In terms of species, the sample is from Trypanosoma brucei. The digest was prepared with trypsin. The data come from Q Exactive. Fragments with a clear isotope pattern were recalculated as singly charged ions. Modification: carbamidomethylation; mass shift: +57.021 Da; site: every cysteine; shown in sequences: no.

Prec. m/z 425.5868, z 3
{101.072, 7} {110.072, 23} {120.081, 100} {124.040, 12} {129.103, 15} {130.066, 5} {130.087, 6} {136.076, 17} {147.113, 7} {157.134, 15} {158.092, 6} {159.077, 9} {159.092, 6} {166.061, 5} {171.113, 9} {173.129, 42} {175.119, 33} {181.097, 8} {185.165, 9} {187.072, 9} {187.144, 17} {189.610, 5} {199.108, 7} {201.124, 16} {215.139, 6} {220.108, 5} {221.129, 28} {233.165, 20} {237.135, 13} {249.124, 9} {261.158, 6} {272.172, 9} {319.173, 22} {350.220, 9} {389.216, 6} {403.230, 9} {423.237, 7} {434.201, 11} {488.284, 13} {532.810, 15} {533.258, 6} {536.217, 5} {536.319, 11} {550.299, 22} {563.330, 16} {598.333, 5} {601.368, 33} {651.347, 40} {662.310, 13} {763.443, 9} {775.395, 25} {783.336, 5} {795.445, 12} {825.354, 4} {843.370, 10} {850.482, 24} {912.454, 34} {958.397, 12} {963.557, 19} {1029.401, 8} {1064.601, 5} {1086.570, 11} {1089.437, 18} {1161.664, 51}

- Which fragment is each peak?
  136.076 immonium Y, 158.092 y1-NH3, 175.119 y1, 272.172 y2, 389.216 int. YKP, 532.810 y9²⁺, 563.330 y4, 763.443 y6, 850.482 y7, 963.557 y8, 1064.601 y9, 1161.664 y10

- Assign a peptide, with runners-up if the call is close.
  IPTLSSLYKPR
Assignment confidence: confident